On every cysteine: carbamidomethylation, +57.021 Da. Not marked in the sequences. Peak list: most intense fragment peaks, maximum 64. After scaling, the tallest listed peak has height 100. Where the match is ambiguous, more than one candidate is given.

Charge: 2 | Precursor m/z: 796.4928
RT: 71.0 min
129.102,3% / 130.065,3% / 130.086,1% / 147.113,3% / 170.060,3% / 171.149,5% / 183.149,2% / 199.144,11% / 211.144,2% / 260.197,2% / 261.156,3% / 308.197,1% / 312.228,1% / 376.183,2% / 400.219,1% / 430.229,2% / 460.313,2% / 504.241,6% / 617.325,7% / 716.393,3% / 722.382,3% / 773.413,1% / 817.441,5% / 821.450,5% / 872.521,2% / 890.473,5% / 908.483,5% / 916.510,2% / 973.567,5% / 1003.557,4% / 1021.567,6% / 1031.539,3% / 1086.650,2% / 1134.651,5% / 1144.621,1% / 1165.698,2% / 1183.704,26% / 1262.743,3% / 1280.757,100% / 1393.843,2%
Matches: {"VVLPPLTNQAVSLIK": "99%"}
Mods: none
Calculated mass: 1590.9709 Da
Mass error: +0.1 ppm
Share of listed intensity explained: 70%
Cleavages seen: 9 of 14
Order not shown by the fragments: N8-V11, S12-L13
Peak identities: {"y1": 147.113, "y2": 260.197, "y4": 460.313, "y8": 872.521, "y9": 973.567, "y10": 1086.650, "y11": 1183.704, "y12": 1280.757, "y13": 1393.843, "b2": 199.144, "b3": 312.228, "y1-H2O": 129.102, "y1-NH3": 130.086, "y11-H2O": 1165.698, "y12-H2O": 1262.743, "a2": 171.149, "internal LP-CO": 183.149, "internal LP": 211.144, "internal LPP": 308.197}

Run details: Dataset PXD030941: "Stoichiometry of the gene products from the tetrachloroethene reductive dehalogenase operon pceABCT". Cleavage enzyme: trypsin. Acquisition was done on Orbitrap Exploris 480.